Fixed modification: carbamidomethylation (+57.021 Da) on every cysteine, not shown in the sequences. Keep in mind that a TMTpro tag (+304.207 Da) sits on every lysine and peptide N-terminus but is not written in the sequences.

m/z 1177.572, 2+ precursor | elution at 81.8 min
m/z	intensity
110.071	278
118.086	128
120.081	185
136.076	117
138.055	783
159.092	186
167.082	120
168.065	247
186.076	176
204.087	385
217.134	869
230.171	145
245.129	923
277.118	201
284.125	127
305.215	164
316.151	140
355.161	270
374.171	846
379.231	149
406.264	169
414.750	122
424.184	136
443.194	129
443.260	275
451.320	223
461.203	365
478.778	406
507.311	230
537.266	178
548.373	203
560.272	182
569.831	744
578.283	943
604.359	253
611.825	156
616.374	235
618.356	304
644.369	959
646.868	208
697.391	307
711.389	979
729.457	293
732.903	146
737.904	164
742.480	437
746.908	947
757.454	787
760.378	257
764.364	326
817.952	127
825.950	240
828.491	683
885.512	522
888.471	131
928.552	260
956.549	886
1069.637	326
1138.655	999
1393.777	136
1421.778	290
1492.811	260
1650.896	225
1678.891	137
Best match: TTHLAGALS[Phospho]PGEAWPFESV
Confidence in the match: 0.99
PTMs: phosphorylation on S9; Chemical formula: C98[13C]7H158N23[15N]2O34P; Matched intensity: 74%; Bond coverage: 12 of 18; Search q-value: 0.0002; Protein: Coiled-coil domain-containing protein 9 (CCDC9, Q9Y3X0); Organism: Homo sapiens; Order taken from the database: S9-E12, P15-S18
Interpreted peaks: [(118.086, "y1"), (578.283, "y5"), (764.364, "y6"), (406.264, "b1"), (507.311, "b2"), (644.369, "b3"), (757.454, "b4"), (828.491, "b5"), (885.512, "b6"), (956.549, "b7"), (1069.637, "b8"), (760.378, "b12 2+"), (316.151, "y3-H2O"), (560.272, "y5-H2O"), (1138.655, "b9-H3PO4"), (569.831, "b9-H3PO4 2+"), (618.356, "b10-H3PO4 2+"), (646.868, "b11-H3PO4 2+"), (1421.778, "b12-H3PO4"), (711.389, "b12-H3PO4 2+"), (1492.811, "b13-H3PO4"), (746.908, "b13-H3PO4 2+"), (1678.891, "b14-H3PO4"), (888.471, "b15-H3PO4 2+"), (616.374, "a3"), (729.457, "a4"), (928.552, "a7"), (217.134, "internal PF-CO"), (245.129, "internal PF"), (277.118, "internal FE"), (284.125, "internal PGE"), (355.161, "internal PGEA"), (374.171, "internal PFE"), (461.203, "internal PFES"), (110.071, "immonium H"), (120.081, "immonium F"), (159.092, "immonium W"), (305.215, "tag ion")]

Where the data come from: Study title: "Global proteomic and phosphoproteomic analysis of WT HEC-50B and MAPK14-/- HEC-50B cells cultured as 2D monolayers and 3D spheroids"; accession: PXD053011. organism=Homo sapiens. Conditions of this sample: strain: HEC-50B; material: cells; time: 12 days culture; extract: phosphopeptides (Fe-NTA enrichment); mixed conditions: wild type and MAPK14 knockout, 2D monolayer and 3D spheroid; fraction: 3. Proteins were proteolysed with trypsin. Fragmentation: HCD; instrument: Orbitrap Exploris 480.